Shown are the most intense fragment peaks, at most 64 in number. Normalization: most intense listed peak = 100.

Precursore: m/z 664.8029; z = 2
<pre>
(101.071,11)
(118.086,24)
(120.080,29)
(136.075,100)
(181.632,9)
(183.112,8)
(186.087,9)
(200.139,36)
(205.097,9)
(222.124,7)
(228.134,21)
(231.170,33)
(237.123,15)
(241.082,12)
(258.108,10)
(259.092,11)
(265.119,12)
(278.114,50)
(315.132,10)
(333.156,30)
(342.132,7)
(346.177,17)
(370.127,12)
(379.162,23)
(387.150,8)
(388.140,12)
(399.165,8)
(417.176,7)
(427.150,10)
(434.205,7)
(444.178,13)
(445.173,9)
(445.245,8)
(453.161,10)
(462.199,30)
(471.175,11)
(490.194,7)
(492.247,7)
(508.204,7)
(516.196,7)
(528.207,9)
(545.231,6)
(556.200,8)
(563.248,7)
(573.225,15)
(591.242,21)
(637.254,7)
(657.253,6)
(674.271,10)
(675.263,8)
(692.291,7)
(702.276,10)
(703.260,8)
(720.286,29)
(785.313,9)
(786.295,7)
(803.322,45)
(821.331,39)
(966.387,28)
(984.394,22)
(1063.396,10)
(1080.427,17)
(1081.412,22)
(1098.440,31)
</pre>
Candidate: FGQEEETYNIV
Conf.: very high
Error: -1.5 ppm
Share of listed intensity explained: 79%
Cleavages seen: 9 of 10
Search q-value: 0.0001
Species: Arabidopsis thaliana
Termini: one end was not made by the enzyme
Residues the ladder does not order: F1-G2
Explained peaks:
- y1, 118.086
- y2, 231.170
- b2, 205.097
- b3, 333.156
- b4, 462.199
- b5, 591.242
- b6, 720.286
- b7, 821.331
- b8, 984.394
- b9, 1098.440
- b4-NH3, 445.173
- b5-H2O, 573.225
- b6-H2O, 702.276
- b6-NH3, 703.260
- b7-H2O, 803.322
- b8-H2O, 966.387
- b9-H2O, 1080.427
- b9-NH3, 1081.412
- a4, 434.205
- a5, 563.248
- a6, 692.291
- GQ internal, 186.087
- NI-CO internal, 200.139
- NI internal, 228.134
- TY-CO internal, 237.123
- EE-H2O internal, 241.082
- QE internal, 258.108
- EE internal, 259.092
- TY internal, 265.119
- YN internal, 278.114
- GQE internal, 315.132
- TYN internal, 379.162
- QEE internal, 387.150
- TYNI internal, 492.247
- ETYN internal, 508.204
- QEEE internal, 516.196
- imm. Q, 101.071
- imm. F, 120.080
- imm. Y, 136.075

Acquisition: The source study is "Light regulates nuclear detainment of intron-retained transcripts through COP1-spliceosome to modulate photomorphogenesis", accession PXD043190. The sample analysed here came from Arabidopsis thaliana. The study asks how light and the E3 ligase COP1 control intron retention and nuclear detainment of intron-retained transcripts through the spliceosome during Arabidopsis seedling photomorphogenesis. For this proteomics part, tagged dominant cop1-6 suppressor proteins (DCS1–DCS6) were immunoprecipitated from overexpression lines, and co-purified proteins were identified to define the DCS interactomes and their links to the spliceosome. Conditions of this sample: genotype: DCS1 overexpression (YFP tag); treatment: immunoprecipitation bait DCS1 (YFP tag). Enzyme used for proteolysis: trypsin. MS instrument: Orbitrap Fusion | fragmentation: HCD.